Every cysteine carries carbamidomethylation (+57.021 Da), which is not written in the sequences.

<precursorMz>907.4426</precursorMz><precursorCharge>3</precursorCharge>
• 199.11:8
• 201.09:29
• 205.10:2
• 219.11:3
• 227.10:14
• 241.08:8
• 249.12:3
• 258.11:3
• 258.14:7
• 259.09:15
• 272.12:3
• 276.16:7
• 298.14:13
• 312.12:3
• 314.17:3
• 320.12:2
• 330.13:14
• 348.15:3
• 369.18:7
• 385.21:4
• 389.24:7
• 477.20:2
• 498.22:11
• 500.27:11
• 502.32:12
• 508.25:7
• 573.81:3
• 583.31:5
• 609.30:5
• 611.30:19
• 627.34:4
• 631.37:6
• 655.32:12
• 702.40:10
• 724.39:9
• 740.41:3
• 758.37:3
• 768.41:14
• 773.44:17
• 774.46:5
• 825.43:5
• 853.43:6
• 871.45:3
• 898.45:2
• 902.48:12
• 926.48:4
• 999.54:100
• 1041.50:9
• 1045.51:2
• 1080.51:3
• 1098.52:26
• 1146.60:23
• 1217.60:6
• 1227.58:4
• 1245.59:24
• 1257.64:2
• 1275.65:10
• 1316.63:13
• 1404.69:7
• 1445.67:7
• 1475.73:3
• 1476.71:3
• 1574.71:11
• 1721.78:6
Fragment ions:
* 199.11 = internal PE-CO
* 201.09 = b2
* 205.10 = internal GF
* 219.11 = internal FA
* 227.10 = internal PE
* 241.08 = internal EE-H2O
* 258.11 = b3
* 258.14 = y2-H2O
* 259.09 = internal EE
* 272.12 = internal EAA
* 276.16 = y2
* 298.14 = internal PEA
* 312.12 = internal AEE-H2O
* 314.17 = internal AEL
* 320.12 = internal DGF
* 330.13 = internal AEE
* 348.15 = internal FAE
* 369.18 = internal PEAA
* 385.21 = internal AAEL
* 389.24 = y3
* 477.20 = internal FAEE
* 498.22 = internal PEAAE
* 500.27 = y9++
* 502.32 = y4
* 508.25 = b5
* 573.81 = y10++
* 611.30 = internal PEAAEL
* 631.37 = y5
* 655.32 = b6
* 702.40 = y6
* 740.41 = a7
* 768.41 = b7
* 773.44 = y7
* 825.43 = b8
* 902.48 = y8
* 926.48 = b9
* 999.54 = y9
* 1041.50 = b10
* 1080.51 = b11-H2O
* 1098.52 = b11
* 1146.60 = y10
* 1217.60 = a12
* 1227.58 = b12-H2O
* 1245.59 = b12
* 1257.64 = y11-H2O
* 1275.65 = y11
* 1316.63 = b13
* 1404.69 = y12
* 1445.67 = b14
* 1475.73 = y13
* 1574.71 = b15
* 1721.78 = b16
Proposed peptide: AEGLHFLGTDGFAEEFPEAAELIEK 99%
Theoretical neutral mass: 2719.3017 Da
Precursor error: +1.6 ppm
Observed mass: 2719.306 Da
Residues the ladder does not order: A1-E2, L4-H5, E24-K25

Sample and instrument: Organism of origin: Microbacterium sp. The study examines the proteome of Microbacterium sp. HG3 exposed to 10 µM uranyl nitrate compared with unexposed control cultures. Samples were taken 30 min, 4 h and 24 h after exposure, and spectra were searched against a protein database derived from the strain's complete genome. Recorded for this sample: strain: HG3. Proteolysis was carried out with trypsin. The instrument in this experiment was Q Exactive HF.